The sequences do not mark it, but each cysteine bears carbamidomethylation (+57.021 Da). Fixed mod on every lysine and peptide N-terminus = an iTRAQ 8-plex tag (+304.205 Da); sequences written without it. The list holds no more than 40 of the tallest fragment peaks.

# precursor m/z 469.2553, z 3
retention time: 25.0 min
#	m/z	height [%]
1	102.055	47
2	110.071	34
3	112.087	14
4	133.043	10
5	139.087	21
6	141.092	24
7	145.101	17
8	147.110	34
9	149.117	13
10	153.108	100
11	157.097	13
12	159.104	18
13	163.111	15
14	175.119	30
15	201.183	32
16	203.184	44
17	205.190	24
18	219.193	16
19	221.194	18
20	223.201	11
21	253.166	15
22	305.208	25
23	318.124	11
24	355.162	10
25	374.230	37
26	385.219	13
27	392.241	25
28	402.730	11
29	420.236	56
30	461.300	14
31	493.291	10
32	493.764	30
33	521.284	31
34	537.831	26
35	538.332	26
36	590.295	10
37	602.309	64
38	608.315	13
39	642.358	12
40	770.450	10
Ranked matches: {"DLRDPAVCR": 0.90}
Mass error: -0.7 ppm
Matched intensity: 27%
Backbone bonds with an ion: 3 of 8
Residues the ladder does not order: L2-D4, P5-C8
Assignments: 602.309 -> y5 | 420.236 -> b1 | 493.764 -> y8^2 | 175.119 -> y1 | 392.241 -> a1 | 112.087 -> immonium R-17 | 385.219 -> internal LRD | 402.730 -> b4^2 | 318.124 -> y2-17 | 133.043 -> immonium C(cam)

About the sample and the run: The specimen is from Capra hircus. Experimental condition: strain: Anhui white goat; material: ovary; itraq mix: prepubertal and pubertal ovaries. The proteins underwent trypsin digestion. Recorded on Q Exactive HF.